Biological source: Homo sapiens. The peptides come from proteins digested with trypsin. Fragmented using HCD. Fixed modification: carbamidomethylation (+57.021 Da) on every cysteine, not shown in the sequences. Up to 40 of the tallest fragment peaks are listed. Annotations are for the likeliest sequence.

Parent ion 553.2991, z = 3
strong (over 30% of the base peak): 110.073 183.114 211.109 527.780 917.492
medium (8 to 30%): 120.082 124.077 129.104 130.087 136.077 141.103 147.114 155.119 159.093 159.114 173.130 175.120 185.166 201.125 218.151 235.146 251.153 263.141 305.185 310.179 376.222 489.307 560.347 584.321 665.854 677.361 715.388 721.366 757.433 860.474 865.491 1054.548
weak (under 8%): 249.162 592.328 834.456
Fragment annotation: 147.114 y1, 218.151 y2, 305.185 y3, 376.222 y4, 489.307 y5, 560.347 y6, 860.474 y9, 917.492 y10, 1054.548 y11, 527.780 y11^2+, 584.321 y12^2+, 665.854 y13^2+, 715.388 y14^2+, 677.361 b13^2+, 129.104 y1-H2O, 130.087 y1-NH3, 211.109 b2-H2O, 310.179 b3-H2O, 201.125 a2, 235.146 internal-VY-CO, 251.153 internal-IH, 263.141 internal-VY, 110.073 imm H, 136.077 imm Y, 159.093 imm W
Putative peptide: (ac)-SVVYIHGGGWALASAK (confidence 0.99)
Chemical formula: C77H116N20O21 | Monoisotopic mass: 1656.8624 Da | Error: +7.9 ppm | Backbone bonds with an ion: 12 of 15 | Protein's organism: Homo sapiens | Observed mass: 1656.875 Da | Order taken from the database: S1-V2, G8-W10